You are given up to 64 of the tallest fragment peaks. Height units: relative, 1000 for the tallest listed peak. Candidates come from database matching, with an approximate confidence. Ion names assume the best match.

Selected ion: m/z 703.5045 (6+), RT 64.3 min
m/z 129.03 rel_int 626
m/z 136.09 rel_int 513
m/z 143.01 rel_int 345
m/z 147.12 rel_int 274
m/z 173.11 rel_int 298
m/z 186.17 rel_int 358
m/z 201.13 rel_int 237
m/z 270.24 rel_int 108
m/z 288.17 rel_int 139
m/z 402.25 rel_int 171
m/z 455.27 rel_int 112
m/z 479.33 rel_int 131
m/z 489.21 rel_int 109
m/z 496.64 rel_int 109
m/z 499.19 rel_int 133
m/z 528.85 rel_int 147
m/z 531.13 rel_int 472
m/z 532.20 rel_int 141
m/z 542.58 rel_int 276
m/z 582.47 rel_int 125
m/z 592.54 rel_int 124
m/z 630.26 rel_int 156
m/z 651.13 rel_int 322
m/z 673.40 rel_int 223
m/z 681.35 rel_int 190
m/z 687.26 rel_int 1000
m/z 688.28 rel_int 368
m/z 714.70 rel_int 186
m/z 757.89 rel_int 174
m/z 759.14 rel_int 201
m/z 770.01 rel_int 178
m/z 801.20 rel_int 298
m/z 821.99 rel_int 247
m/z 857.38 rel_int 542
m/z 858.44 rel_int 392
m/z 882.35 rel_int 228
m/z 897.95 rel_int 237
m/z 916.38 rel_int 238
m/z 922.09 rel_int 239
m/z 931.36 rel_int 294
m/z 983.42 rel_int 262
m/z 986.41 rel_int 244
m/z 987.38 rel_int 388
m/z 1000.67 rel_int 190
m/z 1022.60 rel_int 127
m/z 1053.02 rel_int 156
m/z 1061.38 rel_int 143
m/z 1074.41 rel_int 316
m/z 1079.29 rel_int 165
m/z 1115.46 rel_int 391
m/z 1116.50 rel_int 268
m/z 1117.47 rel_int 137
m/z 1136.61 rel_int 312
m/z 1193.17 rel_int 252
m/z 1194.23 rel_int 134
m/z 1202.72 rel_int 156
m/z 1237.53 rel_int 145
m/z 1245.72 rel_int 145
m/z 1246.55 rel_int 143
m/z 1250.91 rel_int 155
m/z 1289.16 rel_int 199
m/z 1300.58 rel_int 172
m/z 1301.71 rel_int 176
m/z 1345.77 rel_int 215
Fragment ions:
288.17	y2 +LR
402.25	y3 +N
531.13	y4 +E
630.26	y5 +V
687.26	y6 +G
857.38	y8 +GI
986.41	y9 +E
1115.46	y10 +E
1300.58	y12 +GK
1245.72	y22(2+)
1053.02	y28(3+)
201.13	b2 +IS
1237.53	b22(2+)
1345.77	b24(2+) +TD
173.11	a2
931.36	b9 or y25(3+)
136.09	immonium Y
532.20	y4 iso1
688.28	y6 iso1
1116.50	y10 iso1
1301.71	y12 iso1
Proposed sequence: ISSMNSAHCEHVEDEGESRYVLTDIIGKEEGIGVENLR
Chance of being right: 90%
Close rivals: none in contention
Modifications: none
Chemical formula: C176H283N51O65S2
Precursor mass error: -0.4 ppm
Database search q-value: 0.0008
Protein: acetyl-CoA carboxylase (LOC108715603, A0A1L8HZX3)
Protein positions: 1840-1877

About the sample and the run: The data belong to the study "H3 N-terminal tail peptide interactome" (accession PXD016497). Sample source (organism): Xenopus laevis. The enzyme used for digestion was trypsin. Which instrument and fragmentation? Orbitrap Fusion and HCD. Fragment masses are of low resolution, good to about 0.5 m/z.